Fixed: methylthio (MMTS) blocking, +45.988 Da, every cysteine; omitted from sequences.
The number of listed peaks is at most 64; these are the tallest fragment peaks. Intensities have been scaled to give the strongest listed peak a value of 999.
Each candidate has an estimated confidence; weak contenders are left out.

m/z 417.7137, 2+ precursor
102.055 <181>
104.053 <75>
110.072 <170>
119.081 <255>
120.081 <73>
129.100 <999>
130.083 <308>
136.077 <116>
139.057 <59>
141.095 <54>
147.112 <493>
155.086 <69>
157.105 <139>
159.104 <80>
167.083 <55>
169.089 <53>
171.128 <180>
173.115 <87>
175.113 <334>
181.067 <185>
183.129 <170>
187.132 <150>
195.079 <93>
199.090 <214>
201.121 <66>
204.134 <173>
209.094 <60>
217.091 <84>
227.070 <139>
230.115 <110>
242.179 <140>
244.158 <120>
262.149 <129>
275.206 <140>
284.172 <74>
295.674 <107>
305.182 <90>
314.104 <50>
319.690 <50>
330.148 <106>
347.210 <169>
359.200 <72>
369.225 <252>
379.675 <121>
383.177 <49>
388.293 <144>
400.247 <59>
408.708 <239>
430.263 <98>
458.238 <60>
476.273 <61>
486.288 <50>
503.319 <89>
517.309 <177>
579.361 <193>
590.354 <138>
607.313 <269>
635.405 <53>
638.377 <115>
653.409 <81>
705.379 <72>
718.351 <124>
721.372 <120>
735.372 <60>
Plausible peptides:
1. EDSDLKK	almost certain
Modifications: none | Elemental formula: C34H59N9O15 | Theoretical neutral mass: 833.4131 Da | Cleavages seen: 6 of 6 | Neutral mass: 833.413 Da | Stretches of unproven order: none
Identified fragments: a1 (102.06); y1 (147.11); b2-H2O (227.07); y2 (275.21); y5++ (295.67); b3-H2O (314.10); y3 (388.29); precursor-H2O++ (408.71); y4-NH3 (486.29); y4 (503.32); y5 (590.35); y6 (705.38)

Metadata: The analysed material came from Gallus gallus. Sample details: strain: specific-pathogen-free White Leghorn; material: spleen; time: 4 days post-infection. enzyme=trypsin. Instrument | Q Exactive.